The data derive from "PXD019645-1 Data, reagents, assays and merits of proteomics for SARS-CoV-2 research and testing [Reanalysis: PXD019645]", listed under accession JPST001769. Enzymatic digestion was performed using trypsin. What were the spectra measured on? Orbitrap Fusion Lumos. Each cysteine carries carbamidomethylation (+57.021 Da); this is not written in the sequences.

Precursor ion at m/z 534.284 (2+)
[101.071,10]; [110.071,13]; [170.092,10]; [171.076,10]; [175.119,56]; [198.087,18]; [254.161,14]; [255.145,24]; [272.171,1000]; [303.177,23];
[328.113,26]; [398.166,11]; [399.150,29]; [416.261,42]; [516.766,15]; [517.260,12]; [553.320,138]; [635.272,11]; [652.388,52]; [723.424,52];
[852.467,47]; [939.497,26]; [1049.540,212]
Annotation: [(175.119, "y(1) +R"), (303.177, "y(2) +Q"), (416.261, "y(3) +L"), (553.320, "y(4) +H"), (652.388, "y(5) +V"), (723.424, "y(6) +A"), (852.467, "y(7) +E"), (939.497, "y(8) +S"), (198.087, "b(2)-H2O"), (328.113, "b(3)-NH3"), (398.166, "b(4)-H2O"), (399.150, "b(4)-NH3"), (635.272, "b(6)-NH3"), (101.071, "a(1)"), (110.071, "H immonium")]
Proposed peptide: QSEAVHLQR
Reliability: more likely than not, 70%
Not ruled out: QSEAVHIQR, less likely, 30%
Mass alone cannot separate the I and L versions.
Observed mass: 1066.553 Da